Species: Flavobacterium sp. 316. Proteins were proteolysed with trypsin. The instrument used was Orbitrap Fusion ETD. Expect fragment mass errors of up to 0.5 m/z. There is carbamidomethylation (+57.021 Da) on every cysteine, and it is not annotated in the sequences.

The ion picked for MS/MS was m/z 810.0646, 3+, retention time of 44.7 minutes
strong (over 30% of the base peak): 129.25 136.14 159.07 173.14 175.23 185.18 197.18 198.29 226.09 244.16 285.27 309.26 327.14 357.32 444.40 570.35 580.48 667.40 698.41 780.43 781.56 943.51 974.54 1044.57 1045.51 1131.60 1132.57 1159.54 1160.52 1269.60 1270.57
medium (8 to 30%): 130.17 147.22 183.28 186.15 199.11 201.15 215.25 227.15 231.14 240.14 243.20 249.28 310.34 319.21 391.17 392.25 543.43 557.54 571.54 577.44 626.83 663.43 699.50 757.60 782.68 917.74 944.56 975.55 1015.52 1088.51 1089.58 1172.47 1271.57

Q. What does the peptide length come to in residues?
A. Residue count: 20.

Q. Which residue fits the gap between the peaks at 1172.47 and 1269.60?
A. The difference is 97.13, which corresponds to proline (P), residue mass 97.05.

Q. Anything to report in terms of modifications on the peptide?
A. Modifications to report: none.

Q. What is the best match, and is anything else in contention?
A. RQWVQFENAPQTYLANYSGR (firm, 99%)

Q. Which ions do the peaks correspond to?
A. y1 = 175.23; y3 = 319.21; y6 = 667.40; y7 = 780.43; y8 = 943.51; y9 = 1044.57; y10 = 1172.47; y11 = 1269.60; b2 = 285.27; b4 = 570.35; b5 = 698.41; b7 = 974.54; b8 = 1088.51; b9 = 1159.54; b9++ = 580.48; a1 = 129.25; imm(Y) = 136.14; imm(W) = 159.07; b4 isotope = 571.54; b5 isotope = 699.50; y7 isotope = 781.56; y8 isotope = 944.56; b7 isotope = 975.55; y9 isotope = 1045.51; b8 isotope = 1089.58; b9 isotope = 1160.52; y11 isotope = 1270.57

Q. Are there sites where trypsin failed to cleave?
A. After R1; 1 in total.

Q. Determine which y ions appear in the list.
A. y1, y3, y6, y7, y8, y9, y10 and y11.

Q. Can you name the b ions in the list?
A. b2, b4, b5, b7, b8 and b9.

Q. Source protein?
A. Protein involved in gliding motility SprD (SAMN02927916_0929, A0ABY0LC92, Flavobacterium anhuiense), residues 66 to 85 (not unique: other genes encoding it, 1).